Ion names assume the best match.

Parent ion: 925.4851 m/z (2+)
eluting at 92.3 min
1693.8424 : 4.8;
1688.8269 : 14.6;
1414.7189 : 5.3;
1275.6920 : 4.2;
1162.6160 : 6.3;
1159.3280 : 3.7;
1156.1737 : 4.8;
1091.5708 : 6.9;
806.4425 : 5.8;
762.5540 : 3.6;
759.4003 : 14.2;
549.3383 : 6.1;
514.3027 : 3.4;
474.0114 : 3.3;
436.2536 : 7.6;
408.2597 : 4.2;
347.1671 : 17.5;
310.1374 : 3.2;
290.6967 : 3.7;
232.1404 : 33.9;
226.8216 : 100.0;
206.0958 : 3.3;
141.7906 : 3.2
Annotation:
- 232.1404: y2 +GR
- 347.1671: y3 +N[Deamidated]
- 759.4003: y7
- 1414.7189: y13
- 436.2536: b1 +[TMTpro]-M
- 549.3383: b2 +L
- 806.4425: b4 +QE
- 1091.5708: b7 +AVD
- 1162.6160: b8 +A
- 1275.6920: b9 +L
- 408.2597: a1
Peptide: [TMTpro]-MLQEAVDALLDN[Deamidated]GR [firm]
Formula: C72[13C]7H133N19[15N]2O27S
Error: -1.1 ppm
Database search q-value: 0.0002
Stretches of unproven order: Q3-E4, A5-D7, L10-D11, G13-R14

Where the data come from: Protease: trypsin. Source instrument: Orbitrap Fusion Lumos.